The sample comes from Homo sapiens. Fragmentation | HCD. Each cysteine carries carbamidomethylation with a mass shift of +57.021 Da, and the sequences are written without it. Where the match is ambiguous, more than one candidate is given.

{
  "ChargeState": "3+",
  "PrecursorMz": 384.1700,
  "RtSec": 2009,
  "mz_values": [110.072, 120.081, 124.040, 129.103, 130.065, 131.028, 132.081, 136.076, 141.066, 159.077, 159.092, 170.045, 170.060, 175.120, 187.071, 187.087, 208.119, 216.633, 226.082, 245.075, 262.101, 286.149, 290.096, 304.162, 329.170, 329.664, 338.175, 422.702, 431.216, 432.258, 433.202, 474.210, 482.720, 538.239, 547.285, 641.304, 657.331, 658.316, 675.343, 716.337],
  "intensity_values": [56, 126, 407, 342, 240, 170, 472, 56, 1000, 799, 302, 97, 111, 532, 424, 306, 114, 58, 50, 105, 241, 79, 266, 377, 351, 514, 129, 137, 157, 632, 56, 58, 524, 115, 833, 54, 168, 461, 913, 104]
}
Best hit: ECWQDKER (confidence 99%)
Precursor mass error: +0.7 ppm; Matched intensity: 48%; Protein match: Phenylethanolamine N-methyltransferase (PNMT, P11086); Residues: 138-145; Protein's organism: Homo sapiens; Observed mass: 1149.488 Da; Residues whose order the peaks leave open: E1-C2
Labelled peaks: y1 = 175.120; y2 = 304.162; y3 = 432.258; y3++ = 216.633; y4 = 547.285; y5 = 675.343; y5++ = 338.175; y6++ = 431.216; y2-H2O = 286.149; y3-NH3++ = 208.119; y5-H2O = 657.331; y5-NH3 = 658.316; y5-H2O++ = 329.170; y5-NH3++ = 329.664; y6-NH3++ = 422.702; imm(W) = 159.092